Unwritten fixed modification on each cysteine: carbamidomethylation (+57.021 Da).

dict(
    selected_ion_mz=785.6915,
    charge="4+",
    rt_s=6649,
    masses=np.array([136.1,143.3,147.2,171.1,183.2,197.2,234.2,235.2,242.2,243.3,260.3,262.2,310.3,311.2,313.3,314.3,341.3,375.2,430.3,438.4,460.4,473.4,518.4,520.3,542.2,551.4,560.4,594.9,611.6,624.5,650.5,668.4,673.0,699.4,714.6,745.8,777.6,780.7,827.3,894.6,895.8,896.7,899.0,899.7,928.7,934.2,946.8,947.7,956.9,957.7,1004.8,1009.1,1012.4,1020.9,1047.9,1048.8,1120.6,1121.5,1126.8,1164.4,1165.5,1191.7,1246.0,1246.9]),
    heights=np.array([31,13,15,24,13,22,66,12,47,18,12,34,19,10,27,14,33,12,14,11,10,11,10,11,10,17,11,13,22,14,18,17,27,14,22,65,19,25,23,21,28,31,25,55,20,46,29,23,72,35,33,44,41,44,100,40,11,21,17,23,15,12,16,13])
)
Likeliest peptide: VAAVPVIYSSLQDGSYPQLLHLASLSGILK (0.99)
PTMs: none | Molecular formula: C145H235N35O42 | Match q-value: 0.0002 | Neutral mass: 3138.737 Da
Fragment assignments: y1 = 147.2; y2 = 260.3; y4 = 430.3; y14^2+ = 745.8; y15^2+ = 827.3; y17^2+ = 899.0; y18^2+ = 956.9; y19^2+ = 1020.9; y22^2+ = 1164.4; y23^2+ = 1246.0; y26^3+ = 934.2; b2 = 171.1; b3 = 242.2; b4 = 341.3; b5 = 438.4; b7 = 650.5; y7-H2O = 699.4; a2 = 143.3; a4 = 313.3; imm Y = 136.1

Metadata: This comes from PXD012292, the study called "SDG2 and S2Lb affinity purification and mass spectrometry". The sample was prepared from Arabidopsis thaliana. Conditions of this sample: material: seedlings; time: 10 days old. Proteins were proteolysed with trypsin. The mass spectrometer was Orbitrap Fusion. Expect fragment mass errors of up to 0.5 m/z.